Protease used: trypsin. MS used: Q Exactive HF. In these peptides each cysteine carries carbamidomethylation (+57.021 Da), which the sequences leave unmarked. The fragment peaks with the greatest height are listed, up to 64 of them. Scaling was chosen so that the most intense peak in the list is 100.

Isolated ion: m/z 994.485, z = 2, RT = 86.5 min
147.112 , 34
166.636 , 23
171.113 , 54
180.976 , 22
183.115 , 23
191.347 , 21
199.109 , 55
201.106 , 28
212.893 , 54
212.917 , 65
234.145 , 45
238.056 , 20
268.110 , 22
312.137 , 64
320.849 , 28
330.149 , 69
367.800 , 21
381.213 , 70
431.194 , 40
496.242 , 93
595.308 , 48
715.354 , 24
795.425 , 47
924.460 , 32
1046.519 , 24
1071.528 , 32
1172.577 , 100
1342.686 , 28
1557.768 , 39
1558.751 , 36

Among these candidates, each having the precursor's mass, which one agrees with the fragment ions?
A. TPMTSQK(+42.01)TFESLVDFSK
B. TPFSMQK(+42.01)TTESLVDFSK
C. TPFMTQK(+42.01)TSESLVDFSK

Final answer: A, TPMTSQK(+42.01)TFESLVDFSK. b and y ion matches: 14 for A, 8 for B and 8 for C.

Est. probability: 0.99
Ion assignments: 147.112 [y1]; 171.113 [a2]; 199.109 [b2]; 234.145 [y2]; 312.137 [b3-H2O]; 330.149 [b3]; 381.213 [y3]; 431.194 [b4]; 496.242 [y4]; 595.308 [y5]; 795.425 [y7]; 924.460 [y8]; 1071.528 [y9]; 1172.577 [y10]; 1342.686 [y11]; 1557.768 [y13]